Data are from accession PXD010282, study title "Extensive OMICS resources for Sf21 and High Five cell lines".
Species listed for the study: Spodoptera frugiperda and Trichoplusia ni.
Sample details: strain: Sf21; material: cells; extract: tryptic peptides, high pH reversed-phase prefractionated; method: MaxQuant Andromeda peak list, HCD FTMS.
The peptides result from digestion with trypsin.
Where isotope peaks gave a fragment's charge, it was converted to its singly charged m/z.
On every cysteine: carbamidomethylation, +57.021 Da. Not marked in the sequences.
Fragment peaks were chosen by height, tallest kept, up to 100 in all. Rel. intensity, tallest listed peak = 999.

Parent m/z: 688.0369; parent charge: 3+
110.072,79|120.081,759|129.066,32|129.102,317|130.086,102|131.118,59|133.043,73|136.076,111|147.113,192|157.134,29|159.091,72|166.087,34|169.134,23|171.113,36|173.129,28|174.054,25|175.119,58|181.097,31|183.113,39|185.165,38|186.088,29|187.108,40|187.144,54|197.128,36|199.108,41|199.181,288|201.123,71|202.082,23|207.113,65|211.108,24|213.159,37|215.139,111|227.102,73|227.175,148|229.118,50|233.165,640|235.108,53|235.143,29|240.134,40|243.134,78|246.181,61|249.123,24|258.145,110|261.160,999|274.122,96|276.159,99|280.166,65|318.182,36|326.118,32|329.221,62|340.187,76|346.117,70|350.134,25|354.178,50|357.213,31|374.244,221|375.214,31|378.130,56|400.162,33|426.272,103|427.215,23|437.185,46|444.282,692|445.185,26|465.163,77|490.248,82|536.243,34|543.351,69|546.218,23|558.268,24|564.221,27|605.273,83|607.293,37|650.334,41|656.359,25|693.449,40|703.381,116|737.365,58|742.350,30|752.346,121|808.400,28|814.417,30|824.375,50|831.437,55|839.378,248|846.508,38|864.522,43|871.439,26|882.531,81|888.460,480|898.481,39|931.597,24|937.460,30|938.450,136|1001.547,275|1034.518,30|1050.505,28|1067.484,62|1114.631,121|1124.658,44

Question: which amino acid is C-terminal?
That is lysine (K).

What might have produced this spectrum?
LLKPELSTLEVSFDDVEK
ID confidence: very strong, 99%

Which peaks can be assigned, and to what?
147.11 [y1+ +K] | 276.16 [y2+ +E] | 490.25 [y4+ +DV] | 605.27 [y5+ +D] | 752.35 [y6+ +F] | 839.38 [y7+ +S] | 938.45 [y8+ +V] | 1067.48 [y9+ +E] | 227.18 [b2+ +LL] | 882.53 [b8+] | 1124.66 [b10+ +LE] | 129.10 [y1-H2O+] | 130.09 [y1-NH3+] | 258.15 [y2-H2O+] | 357.21 [y3-H2O+] | 169.13 [b3-H2O++] | 864.52 [b8-H2O+] | 199.18 [a2+] | 340.19 [int PEL] | 350.13 [int SFD] | 378.13 [int FDD] | 427.22 [int PELS] | 465.16 [int SFDD] | 120.08 [F immonium]